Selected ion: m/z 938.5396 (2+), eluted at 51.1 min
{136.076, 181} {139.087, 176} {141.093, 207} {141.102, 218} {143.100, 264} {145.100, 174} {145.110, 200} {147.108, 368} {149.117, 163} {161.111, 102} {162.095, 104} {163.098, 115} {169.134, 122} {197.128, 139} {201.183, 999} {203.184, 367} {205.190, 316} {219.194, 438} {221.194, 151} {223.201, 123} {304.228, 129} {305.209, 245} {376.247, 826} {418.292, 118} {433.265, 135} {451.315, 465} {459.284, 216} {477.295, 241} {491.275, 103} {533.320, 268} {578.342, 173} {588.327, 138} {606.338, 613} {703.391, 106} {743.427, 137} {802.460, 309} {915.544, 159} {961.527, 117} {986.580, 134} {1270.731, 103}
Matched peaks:
136.076,immonium Y
169.134,internal PV-CO
197.128,internal PV
305.209,cleaved tag
376.247,b1
451.315,y1
459.284,b2-H2O
477.295,b2
578.342,a3
588.327,b3-H2O
606.338,b3
703.391,b4
743.427,y3
802.460,b5
915.544,b6
961.527,y5
986.580,b7
1270.731,y8
Possible identities:
  [iTRAQ8plex]-ATEPVIAFYEK[iTRAQ8plex], probability 0.99
Mods: an iTRAQ 8-plex tag on the N-terminus and an iTRAQ 8-plex tag on K11
Molecular formula: C74[13C]14H138N18[15N]2O24
Mass error: +2.3 ppm
Bond coverage: 9 of 10
Protein match: Adenylate kinase isoenzyme 1 (AK1, P00568)
Precursor neutral mass: 1875.065 Da
Order not shown by the fragments: Y9-E10

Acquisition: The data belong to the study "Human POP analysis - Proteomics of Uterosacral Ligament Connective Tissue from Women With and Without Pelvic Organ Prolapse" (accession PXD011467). The sample under study is from Homo sapiens. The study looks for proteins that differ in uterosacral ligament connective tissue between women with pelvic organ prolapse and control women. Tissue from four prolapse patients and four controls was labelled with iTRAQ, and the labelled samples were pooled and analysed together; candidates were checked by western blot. The sample: material: uterosacral ligament connective tissue. The peptides result from digestion with trypsin. Instrument used: Q Exactive.